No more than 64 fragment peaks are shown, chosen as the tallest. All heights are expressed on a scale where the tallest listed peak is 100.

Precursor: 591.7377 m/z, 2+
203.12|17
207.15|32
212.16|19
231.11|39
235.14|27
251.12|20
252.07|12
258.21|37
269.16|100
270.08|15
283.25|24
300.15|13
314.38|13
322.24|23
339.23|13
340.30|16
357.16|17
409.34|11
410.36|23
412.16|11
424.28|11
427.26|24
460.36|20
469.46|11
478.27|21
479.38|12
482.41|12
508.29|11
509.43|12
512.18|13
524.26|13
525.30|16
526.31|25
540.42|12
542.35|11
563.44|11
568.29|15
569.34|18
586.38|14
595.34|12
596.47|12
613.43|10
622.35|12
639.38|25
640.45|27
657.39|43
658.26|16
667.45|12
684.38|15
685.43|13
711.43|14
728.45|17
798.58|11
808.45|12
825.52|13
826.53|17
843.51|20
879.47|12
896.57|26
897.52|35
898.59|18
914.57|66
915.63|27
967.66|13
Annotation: 203.12 is a2; 231.11 is b2; 269.16 is y2; 300.15 is b3-H2O; 322.24 is y3-H2O; 340.30 is y3; 357.16 is b4-H2O; 508.29 is y4-H2O; 526.31 is y4; 568.29 is b6-H2O; 586.38 is b6; 639.38 is b7-H2O; 657.39 is b7; 658.26 is b7 M+1; 711.43 is y6; 808.45 is y7; 843.51 is b8; 914.57 is b9; 915.63 is b9 M+1
Possible peptides:
* DDSGPNAWAYS (99%)
Elemental formula: C51H67N13O20
Calculated monoisotopic mass: 1181.4625 Da
Mass error: -1.4 ppm
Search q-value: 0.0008
Observed mass: 1181.461 Da
Order not fixed by the main ion series: S3-G4, Y10-S11

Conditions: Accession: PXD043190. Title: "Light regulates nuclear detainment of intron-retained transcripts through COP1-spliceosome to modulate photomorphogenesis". Sample origin: Arabidopsis thaliana. Conditions of this sample: genotype: DCS4 overexpression (Flag tag); treatment: immunoprecipitation bait DCS4 (Flag tag). The digesting enzyme was trypsin. Peptides were fragmented with HCD and the spectra were recorded on Orbitrap Fusion. The fragment scans are low resolution (about ±0.5 m/z).